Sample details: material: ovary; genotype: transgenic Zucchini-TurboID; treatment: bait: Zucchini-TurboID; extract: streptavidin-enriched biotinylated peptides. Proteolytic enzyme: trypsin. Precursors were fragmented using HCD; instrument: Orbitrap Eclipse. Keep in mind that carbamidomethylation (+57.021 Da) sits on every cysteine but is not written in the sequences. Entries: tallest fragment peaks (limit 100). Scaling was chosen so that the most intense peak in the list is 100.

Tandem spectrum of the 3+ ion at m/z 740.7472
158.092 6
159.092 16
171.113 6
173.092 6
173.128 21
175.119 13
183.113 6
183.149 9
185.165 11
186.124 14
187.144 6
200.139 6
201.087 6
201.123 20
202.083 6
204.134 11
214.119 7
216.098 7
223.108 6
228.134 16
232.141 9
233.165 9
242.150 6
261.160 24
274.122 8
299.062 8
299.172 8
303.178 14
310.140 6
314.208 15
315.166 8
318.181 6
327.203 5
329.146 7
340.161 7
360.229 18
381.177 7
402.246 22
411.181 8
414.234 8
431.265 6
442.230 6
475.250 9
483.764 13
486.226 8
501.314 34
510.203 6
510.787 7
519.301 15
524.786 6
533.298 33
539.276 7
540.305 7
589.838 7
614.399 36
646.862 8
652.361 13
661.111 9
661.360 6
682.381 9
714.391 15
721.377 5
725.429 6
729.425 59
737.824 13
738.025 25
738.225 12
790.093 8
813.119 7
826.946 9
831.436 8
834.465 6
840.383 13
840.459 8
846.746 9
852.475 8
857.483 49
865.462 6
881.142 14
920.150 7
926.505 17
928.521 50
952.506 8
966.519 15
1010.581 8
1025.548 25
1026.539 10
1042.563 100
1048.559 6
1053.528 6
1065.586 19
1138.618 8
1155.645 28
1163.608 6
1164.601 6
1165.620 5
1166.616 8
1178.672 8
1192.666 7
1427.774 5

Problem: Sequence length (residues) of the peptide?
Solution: It contains 20 residues.

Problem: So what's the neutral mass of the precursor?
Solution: Neutral mass: 2219.220 Da; formula: (m/z − 1.00728) × 3.

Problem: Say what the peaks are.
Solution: y10 (1042.563) | y7 (729.425) | y9 (928.521) | y8 (857.483) | y6 (614.399) | y5 (501.314) | b9^2 (533.298) | y11 (1155.645) | y4 (402.246) | int(IS-28) (173.128) | int(IS) (201.123) | b9 (1065.586) | int(IN) (228.134) | b8 (966.519) | int(ISI) (314.208) | int(NV-28) (186.124) | y3 (303.178) | b5 (652.361) | y1 (175.119) | b8^2 (483.764) | b8-17^2 (475.250) | y2 (232.141) | b12^2 (682.381) | b2 (274.122) | y8-17 (840.459) | b3 (411.181) | int(LNA) (299.172) | int(SIN) (315.166) | b10 (1178.672) | b11^2 (646.862) | int(SINV) (414.234) | y11-17 (1138.618) | b7 (852.475) | b4 (539.276) | b10^2 (589.838) | int(NV) (214.119) | b9-17 (1048.559) | int(IS-18) (183.113) | b7-18 (834.465) | y1-17 (158.092) | int(VA) (171.113) | int(IN-28) (200.139) | b9-17^2 (524.786) | b6-18 (721.377) | int(INV) (327.203)

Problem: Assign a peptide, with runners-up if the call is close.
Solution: ICHKISINVLNAQDIVVAGR - confident, 99%